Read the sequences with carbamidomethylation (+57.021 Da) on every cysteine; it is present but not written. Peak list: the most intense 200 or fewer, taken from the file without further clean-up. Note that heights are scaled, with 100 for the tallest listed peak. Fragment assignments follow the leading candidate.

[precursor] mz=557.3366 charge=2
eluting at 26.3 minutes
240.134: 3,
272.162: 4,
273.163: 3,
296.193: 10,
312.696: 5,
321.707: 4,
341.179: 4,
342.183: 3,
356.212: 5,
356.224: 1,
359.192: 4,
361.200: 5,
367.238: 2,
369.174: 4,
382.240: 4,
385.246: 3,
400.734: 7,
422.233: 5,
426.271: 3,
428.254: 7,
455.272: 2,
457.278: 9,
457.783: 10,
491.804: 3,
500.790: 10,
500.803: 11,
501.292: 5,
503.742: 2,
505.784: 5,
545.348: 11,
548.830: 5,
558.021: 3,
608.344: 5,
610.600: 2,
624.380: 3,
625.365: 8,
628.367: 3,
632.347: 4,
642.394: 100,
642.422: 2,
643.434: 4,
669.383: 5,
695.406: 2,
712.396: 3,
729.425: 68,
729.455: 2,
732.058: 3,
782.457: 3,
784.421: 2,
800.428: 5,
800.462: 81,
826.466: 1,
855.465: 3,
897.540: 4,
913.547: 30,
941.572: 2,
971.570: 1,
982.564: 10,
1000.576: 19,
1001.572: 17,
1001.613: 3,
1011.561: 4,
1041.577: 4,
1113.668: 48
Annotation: 545.35 is y4, 642.39 is y5 +P, 729.43 is y6 +S, 800.46 is y7 +A, 400.73 is y7²⁺, 913.55 is y8 +L, 457.28 is y8²⁺, 1000.58 is y9 +S, 500.79 is y9²⁺, 385.25 is b4, 826.47 is b8, 624.38 is y5-H2O, 625.37 is y5-NH3, 312.70 is y5-H2O²⁺, 712.40 is y6-NH3, 356.21 is y6-H2O²⁺, 782.46 is y7-H2O, 982.56 is y9-H2O, 296.19 is b3-H2O, 367.24 is b4-H2O, 548.83 is p-NH3²⁺, 1113.67 is p, 272.16 is int. SLA, 359.19 is int. SLAS, 457.78 is y8²⁺ M+1, 501.29 is y9²⁺ M+1, 1001.57 is y9 M+1
Leading candidate: ISLASPEKIR
Confidence in the match: near certain
Chemical formula: C49H88N14O15
Monoisotopic mass: 1112.6554 Da
Precursor mass error: +3.0 ppm
Bonds covered: 7 of 9
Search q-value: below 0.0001
Organism: Caulobacter vibrioides
Stretches of unproven order: E7-K8, I9-R10

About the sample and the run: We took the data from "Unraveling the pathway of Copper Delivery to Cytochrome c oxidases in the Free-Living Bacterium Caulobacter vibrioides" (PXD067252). Sample source (organism): Caulobacter vibrioides NA1000. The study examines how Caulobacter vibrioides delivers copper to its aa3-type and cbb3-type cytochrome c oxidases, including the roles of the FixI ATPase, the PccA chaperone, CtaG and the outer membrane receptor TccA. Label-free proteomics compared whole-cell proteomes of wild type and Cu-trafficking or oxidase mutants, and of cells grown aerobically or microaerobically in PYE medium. The sample: strain: NA1000; material: whole cells. The sample was digested using trypsin. The data come from timsTOF Pro.